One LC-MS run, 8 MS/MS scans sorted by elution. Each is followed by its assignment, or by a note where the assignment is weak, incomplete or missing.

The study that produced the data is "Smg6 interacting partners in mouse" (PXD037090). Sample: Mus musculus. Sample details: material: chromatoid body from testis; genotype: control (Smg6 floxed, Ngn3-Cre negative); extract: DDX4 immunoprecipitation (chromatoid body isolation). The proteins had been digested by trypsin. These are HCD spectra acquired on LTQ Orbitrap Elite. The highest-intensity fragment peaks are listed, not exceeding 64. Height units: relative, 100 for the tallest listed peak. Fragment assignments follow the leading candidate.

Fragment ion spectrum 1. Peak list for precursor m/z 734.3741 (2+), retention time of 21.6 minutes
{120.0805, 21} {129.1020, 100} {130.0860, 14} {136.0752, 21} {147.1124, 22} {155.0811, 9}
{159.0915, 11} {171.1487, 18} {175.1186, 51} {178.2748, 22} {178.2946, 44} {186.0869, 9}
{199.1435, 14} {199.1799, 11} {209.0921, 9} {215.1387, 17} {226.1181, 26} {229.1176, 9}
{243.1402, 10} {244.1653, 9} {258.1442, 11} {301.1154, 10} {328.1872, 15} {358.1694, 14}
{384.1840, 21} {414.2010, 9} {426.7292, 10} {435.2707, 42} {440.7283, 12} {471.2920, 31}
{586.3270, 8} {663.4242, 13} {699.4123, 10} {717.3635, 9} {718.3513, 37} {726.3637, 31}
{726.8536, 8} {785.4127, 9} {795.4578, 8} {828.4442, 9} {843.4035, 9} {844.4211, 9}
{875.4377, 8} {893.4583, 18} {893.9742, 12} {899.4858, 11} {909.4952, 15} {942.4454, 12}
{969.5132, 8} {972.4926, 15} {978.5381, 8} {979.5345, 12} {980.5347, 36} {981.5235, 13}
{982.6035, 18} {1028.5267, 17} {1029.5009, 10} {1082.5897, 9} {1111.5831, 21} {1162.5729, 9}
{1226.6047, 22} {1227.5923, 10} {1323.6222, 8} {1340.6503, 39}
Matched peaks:
m/z 175.1186: y_1
m/z 226.1181: b_2-NH3
m/z 136.0752: immonium Y
m/z 358.1694: b_3
m/z 663.4242: y_5
m/z 979.5345: y_8
Best candidate: KNDMANMYVLLR
Confidence in the match: favoured, 70%

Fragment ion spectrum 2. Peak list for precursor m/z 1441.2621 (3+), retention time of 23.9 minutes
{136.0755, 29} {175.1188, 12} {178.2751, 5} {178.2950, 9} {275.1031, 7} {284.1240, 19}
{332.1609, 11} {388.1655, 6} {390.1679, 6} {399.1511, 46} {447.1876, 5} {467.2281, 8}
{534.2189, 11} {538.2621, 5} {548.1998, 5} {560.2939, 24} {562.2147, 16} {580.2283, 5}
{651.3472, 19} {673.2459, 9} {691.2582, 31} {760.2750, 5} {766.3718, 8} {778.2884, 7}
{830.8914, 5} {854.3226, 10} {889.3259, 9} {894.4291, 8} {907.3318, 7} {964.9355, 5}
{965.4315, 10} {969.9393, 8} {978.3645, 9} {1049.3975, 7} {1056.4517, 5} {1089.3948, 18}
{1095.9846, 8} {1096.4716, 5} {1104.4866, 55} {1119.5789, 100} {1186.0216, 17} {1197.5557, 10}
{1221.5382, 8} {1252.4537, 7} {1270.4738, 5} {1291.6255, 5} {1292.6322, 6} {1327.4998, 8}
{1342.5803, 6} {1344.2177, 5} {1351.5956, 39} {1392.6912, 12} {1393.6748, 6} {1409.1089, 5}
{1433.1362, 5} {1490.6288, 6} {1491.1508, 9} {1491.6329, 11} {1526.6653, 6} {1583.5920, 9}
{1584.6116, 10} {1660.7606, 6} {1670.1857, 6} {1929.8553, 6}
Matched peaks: no assignments
Best candidate: unknown

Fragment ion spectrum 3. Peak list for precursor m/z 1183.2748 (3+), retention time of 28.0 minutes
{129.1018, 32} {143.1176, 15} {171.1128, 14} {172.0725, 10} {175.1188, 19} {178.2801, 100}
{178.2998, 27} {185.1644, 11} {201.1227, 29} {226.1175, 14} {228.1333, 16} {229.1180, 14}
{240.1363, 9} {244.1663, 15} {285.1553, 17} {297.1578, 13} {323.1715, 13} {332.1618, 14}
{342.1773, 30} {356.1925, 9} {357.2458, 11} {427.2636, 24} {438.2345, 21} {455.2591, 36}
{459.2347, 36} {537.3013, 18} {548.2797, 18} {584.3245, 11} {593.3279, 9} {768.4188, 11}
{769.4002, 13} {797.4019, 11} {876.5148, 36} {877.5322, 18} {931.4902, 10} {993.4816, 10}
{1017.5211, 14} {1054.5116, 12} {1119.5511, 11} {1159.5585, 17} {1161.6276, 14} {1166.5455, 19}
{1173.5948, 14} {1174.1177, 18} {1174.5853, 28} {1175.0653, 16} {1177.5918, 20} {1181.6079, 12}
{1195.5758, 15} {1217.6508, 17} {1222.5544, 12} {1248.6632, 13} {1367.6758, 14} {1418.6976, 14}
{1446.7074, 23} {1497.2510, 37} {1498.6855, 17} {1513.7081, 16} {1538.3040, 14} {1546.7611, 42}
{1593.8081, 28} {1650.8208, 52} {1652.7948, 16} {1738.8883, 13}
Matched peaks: no assignments
Best candidate: none found

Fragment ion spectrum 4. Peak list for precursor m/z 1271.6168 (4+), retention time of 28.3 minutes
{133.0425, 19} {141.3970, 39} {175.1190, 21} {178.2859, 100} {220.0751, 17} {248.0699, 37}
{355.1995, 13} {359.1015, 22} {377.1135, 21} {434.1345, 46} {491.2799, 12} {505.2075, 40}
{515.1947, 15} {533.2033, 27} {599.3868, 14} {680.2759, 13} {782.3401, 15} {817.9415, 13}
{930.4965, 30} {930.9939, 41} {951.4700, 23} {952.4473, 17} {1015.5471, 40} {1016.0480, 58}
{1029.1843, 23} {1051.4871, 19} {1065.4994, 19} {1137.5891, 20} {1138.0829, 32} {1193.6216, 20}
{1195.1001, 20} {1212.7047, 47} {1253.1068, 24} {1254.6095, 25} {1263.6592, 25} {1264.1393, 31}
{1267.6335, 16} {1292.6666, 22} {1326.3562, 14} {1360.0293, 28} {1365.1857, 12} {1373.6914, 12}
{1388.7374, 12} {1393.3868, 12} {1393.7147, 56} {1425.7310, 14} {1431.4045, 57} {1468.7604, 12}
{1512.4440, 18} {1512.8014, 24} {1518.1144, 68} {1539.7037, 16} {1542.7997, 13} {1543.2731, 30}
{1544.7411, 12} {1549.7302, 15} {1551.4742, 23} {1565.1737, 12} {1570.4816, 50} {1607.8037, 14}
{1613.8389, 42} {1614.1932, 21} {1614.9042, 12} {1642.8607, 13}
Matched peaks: no assignments
Best candidate: not identified

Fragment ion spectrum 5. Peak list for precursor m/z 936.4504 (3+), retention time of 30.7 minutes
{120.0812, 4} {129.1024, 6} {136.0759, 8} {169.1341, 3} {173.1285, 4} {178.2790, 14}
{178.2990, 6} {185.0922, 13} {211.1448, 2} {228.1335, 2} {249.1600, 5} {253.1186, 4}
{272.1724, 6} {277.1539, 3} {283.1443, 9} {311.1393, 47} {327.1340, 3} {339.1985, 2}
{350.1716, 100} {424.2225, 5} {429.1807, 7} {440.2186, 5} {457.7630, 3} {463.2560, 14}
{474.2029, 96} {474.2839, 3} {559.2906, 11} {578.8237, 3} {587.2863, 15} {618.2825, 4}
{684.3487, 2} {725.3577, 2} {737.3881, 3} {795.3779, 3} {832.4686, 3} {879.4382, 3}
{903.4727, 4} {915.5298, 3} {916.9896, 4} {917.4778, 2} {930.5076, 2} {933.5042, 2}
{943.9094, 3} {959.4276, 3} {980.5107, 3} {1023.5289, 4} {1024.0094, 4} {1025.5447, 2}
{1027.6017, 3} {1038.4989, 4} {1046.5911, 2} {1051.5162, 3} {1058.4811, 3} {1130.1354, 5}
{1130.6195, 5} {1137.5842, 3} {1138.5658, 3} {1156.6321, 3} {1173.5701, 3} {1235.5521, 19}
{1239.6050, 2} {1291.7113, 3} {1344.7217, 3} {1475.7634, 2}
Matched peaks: no assignments
Best candidate: no peptide assigned

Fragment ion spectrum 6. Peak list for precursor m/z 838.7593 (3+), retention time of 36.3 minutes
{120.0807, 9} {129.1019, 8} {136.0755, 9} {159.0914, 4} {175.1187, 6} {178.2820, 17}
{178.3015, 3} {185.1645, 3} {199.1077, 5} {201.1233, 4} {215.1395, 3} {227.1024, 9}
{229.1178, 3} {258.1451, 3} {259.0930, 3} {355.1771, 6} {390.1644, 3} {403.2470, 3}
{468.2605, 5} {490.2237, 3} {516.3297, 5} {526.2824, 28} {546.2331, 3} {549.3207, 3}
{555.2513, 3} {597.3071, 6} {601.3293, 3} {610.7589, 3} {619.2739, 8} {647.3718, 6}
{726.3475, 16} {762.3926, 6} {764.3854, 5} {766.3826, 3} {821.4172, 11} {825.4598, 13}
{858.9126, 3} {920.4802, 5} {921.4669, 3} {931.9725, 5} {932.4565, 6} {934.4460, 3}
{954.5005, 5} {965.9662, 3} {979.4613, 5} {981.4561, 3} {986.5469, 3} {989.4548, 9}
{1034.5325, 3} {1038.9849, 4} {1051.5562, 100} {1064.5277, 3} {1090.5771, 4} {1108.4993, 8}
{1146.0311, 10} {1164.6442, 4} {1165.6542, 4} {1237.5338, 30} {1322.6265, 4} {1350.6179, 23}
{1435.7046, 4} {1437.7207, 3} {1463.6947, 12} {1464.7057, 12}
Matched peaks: no assignments
Best candidate: unidentified

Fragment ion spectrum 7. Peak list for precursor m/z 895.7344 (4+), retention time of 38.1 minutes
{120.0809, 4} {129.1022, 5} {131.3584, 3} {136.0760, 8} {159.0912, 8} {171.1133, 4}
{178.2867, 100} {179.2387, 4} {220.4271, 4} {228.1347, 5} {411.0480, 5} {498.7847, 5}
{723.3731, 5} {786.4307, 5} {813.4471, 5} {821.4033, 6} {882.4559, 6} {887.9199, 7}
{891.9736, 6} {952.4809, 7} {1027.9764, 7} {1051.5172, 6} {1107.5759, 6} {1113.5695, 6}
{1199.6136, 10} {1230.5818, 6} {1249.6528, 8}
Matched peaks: no assignments
Best candidate: unassigned

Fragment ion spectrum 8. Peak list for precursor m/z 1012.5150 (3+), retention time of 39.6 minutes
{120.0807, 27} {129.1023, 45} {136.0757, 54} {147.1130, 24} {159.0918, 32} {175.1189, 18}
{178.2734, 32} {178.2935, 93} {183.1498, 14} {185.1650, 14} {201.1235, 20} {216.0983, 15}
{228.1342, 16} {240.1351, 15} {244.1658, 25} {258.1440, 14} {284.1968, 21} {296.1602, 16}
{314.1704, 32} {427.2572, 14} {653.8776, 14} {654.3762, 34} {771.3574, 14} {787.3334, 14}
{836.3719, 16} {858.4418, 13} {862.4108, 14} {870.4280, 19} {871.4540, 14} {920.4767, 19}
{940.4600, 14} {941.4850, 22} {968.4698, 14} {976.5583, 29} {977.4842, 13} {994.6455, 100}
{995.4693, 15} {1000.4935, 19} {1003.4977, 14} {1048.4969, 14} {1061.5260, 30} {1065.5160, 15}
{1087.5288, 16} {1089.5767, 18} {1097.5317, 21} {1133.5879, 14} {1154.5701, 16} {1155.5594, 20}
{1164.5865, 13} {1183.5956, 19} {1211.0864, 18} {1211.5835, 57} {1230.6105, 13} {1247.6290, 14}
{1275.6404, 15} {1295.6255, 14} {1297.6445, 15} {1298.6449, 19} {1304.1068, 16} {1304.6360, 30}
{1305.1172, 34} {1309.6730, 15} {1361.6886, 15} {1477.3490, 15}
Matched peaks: no assignments
Best candidate: none found